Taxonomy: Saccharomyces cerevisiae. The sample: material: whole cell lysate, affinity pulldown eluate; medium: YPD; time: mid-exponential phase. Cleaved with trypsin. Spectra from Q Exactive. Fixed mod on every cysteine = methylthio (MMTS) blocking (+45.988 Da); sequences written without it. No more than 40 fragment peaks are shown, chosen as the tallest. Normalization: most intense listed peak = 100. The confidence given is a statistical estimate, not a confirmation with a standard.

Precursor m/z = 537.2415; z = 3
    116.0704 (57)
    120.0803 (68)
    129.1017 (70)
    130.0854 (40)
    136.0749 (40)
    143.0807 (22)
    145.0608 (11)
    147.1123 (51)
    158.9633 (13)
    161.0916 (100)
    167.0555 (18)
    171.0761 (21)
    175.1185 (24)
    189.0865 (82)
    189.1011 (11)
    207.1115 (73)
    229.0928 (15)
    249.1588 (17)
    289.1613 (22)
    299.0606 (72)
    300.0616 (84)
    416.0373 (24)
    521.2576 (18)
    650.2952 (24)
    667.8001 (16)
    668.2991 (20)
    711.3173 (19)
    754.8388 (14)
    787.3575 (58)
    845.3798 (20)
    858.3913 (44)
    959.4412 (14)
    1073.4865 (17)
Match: TSSFNNTAHETGSEK (99%)
Modifications: none | Formula: C65H100N20O28 | Calculated monoisotopic mass: 1608.7016 Da | Error: +0.7 ppm | Intensity explained: 58% | Bonds covered: 10 of 14 | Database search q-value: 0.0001 | Protein match: Inhibitory regulator protein IRA2 (IRA2, P19158) | Protein positions: 629-643 | Organism: Saccharomyces cerevisiae | Precursor neutral mass: 1608.703 Da | Residues the ladder does not order: F4-N5, T11-E14
Assigned peaks: 147.1123 y1 +K; 521.2576 y5; 650.2952 y6 +E; 787.3575 y7 +H; 858.3913 y8 +A; 959.4412 y9 +T; 1073.4865 y10 +N; 667.8001 y12²⁺ +FN; 711.3173 y13²⁺ +S; 754.8388 y14²⁺ +S; 189.0865 b2 +TS; 129.1017 y1-H2O; 130.0854 y1-NH3; 171.0761 b2-H2O; 161.0916 a2; 145.0608 GS internal; 229.0928 NN internal; 120.0803 immonium F; 668.2991 y12²⁺+i